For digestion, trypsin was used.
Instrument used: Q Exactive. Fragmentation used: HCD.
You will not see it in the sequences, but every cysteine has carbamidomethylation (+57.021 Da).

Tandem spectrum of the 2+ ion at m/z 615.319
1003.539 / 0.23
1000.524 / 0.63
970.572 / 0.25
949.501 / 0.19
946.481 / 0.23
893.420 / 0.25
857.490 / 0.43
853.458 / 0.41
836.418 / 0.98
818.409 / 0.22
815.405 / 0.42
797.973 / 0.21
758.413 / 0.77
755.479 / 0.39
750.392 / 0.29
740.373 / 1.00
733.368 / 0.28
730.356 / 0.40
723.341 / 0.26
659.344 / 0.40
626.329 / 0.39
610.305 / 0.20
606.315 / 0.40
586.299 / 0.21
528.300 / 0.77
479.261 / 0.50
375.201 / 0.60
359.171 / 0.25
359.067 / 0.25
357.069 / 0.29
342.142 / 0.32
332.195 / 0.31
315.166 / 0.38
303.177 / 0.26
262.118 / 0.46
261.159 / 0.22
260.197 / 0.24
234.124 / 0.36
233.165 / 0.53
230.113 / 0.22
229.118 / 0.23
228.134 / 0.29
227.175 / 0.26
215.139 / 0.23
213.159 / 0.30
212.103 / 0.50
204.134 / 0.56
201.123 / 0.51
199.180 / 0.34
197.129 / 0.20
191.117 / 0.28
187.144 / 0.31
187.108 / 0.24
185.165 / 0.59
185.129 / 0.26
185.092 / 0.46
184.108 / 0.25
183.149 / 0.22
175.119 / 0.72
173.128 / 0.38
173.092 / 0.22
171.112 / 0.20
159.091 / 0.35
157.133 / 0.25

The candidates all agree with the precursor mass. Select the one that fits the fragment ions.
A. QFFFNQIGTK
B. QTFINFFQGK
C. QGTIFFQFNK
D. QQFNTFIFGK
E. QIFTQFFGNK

B

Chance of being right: 0.99
Explained peaks: 204.134 (y2), 332.195 (y3), 479.261 (y4), 626.329 (y5), 740.373 (y6), 853.458 (y7), 1000.524 (y8), 230.113 (b2), 187.108 (y2-NH3), 315.166 (y3-NH3), 723.341 (y6-NH3), 212.103 (b2-H2O), 359.171 (b3-H2O), 586.299 (b5-H2O), 733.368 (b6-H2O), 606.315 (precursor-H2O^2), 375.201 (int(FIN))